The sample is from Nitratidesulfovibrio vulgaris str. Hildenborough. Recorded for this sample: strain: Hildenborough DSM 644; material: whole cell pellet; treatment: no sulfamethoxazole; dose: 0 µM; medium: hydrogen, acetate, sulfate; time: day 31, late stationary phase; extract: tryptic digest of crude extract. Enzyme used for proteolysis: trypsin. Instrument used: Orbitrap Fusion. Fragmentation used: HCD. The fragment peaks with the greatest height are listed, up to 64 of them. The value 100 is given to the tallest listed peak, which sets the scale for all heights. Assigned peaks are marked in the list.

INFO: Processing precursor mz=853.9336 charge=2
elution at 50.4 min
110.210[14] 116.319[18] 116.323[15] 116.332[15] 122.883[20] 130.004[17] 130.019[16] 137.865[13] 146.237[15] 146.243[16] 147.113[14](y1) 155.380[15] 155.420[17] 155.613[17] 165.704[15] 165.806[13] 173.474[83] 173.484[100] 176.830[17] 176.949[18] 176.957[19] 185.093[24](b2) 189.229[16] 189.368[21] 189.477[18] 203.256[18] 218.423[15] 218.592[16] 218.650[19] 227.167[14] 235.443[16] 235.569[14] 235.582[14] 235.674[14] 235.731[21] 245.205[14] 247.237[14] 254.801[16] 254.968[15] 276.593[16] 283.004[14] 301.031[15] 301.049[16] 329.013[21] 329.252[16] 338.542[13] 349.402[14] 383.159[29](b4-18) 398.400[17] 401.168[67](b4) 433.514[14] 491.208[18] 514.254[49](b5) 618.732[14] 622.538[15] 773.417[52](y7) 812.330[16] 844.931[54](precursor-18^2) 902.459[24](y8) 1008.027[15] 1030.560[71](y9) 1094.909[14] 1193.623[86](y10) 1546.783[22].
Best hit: SPSEIYKEGQEIQAK (0.99)
Molecular formula: C74H119N19O27
Error: +0.2 ppm
Share of listed intensity explained: 32%
Bonds covered: 7 of 14
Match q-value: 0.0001
Taxon: Nitratidesulfovibrio vulgaris